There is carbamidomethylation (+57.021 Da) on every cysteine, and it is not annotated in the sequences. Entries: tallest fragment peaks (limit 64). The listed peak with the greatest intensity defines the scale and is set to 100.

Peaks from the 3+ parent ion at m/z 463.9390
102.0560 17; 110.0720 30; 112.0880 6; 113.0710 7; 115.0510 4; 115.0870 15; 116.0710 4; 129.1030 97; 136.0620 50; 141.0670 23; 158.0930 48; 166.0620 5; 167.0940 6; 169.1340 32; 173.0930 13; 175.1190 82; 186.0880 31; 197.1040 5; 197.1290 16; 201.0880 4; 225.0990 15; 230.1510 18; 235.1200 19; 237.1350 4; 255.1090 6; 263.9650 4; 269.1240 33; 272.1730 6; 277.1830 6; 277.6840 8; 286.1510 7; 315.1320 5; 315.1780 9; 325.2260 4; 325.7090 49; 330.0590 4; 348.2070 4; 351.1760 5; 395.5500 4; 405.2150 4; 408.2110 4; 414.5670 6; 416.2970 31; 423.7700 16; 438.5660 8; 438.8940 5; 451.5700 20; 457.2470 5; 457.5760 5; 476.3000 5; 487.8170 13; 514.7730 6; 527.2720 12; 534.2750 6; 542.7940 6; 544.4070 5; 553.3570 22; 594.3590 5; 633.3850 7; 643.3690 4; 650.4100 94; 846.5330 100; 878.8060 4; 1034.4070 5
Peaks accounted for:
175.12 → y1
416.30 → y3
553.36 → y4
277.18 → y4 2+
650.41 → y5
325.71 → y5 2+
846.53 → y7
423.77 → y7 2+
487.82 → y8 2+
186.09 → b2
315.13 → b3
633.39 → y5-NH3
158.09 → a2
169.13 → int PV-CO
173.09 → int AE-CO
197.13 → int PV
201.09 → int AE
230.15 → int TK
235.12 → int PH
325.23 → int KPV
476.30 → int PHIK
102.06 → E immonium
110.07 → H immonium
112.09 → R-NH3 immonium
ID: NAETKPVPHIKR [confident, 99%]
Modifications: none
Molecular formula: C61H104N20O17
Calculated monoisotopic mass: 1388.7888 Da
Precursor mass error: +4.6 ppm
Bonds covered: 8 of 11
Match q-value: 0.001
Taxon: Neurospora crassa
Specificity: one end was not made by the enzyme
Order not fixed by the main ion series: N1-A2, P6-V7, I10-K11

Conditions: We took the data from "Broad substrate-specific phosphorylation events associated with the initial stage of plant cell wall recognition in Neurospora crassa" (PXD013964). This sample is of Neurospora crassa origin. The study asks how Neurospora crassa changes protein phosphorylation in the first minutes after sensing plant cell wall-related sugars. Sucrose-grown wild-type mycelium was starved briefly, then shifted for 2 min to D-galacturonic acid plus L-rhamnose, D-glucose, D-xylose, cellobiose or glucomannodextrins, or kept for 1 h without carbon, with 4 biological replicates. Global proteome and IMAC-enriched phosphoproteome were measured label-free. Proteins were cut into peptides with trypsin. For these measurements the instrument was Q Exactive.